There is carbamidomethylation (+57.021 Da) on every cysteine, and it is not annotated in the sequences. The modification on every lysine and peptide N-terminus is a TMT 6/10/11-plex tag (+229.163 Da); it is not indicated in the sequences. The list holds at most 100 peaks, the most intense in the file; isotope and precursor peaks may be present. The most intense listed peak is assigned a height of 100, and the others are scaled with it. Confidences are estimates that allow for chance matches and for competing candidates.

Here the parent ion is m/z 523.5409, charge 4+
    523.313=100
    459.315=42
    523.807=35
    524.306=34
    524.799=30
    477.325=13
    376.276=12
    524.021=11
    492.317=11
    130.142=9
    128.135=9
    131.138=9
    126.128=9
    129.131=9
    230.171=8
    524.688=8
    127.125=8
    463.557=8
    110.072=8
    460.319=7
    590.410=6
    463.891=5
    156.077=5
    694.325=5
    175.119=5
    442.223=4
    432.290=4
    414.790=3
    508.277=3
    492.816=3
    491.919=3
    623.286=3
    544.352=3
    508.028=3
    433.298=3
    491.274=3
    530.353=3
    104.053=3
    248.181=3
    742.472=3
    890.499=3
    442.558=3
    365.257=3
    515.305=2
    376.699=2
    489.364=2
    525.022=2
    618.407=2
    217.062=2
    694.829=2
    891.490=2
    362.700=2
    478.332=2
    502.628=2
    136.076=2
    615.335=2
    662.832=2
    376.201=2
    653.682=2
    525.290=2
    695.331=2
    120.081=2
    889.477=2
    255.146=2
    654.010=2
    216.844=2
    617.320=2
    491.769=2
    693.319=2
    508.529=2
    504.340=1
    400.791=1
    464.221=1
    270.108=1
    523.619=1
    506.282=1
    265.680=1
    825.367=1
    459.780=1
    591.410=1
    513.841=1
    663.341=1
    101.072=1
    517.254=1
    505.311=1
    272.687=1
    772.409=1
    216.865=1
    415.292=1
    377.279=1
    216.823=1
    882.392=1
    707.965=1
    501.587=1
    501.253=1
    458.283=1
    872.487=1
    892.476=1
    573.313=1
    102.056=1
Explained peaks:
y2-H2O+ 459.32
y2+ 477.33
y1+ 376.28
reporter ion 130.14
reporter ion 128.14
reporter ion 131.14
reporter ion 126.13
reporter ion 129.13
cleaved tag 230.17
reporter ion 127.13
b8+++ 463.56
H immonium 110.07
y2-H2O+ isotope 460.32
y3+ 590.41
b8+++ isotope 463.89
M immonium 104.05
y2+ isotope 478.33
b6+++ 376.20
b8+++ 2nd isotope 464.22
b5++ 506.28
y3+ isotope 591.41
b3+ 517.25
y1+ isotope 377.28
b9+++ isotope 501.59
b9+++ 501.25
Possible sequences:
#1 GDDHKDM[Oxidation]DIITK | 99%
PTMs: oxidation on M7
Formula: C81[13C]12H154N19[15N]3O29S
Theoretical neutral mass: 2090.1286 Da
Precursor mass error: +2.8 ppm
Bond coverage: 7 of 11
Protein: Pre-mRNA-splicing factor 18 (Prpf18, Q9JKB8)
Residues: 179-190
Protein's organism: Rattus norvegicus

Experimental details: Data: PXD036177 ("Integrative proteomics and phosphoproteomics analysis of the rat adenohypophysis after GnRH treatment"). The sample was sourced from Rattus norvegicus. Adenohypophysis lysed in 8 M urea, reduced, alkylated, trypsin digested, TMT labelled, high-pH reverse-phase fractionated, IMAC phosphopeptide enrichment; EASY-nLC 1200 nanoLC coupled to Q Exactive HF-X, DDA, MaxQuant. enzyme=trypsin. Fragmentation was done with HCD.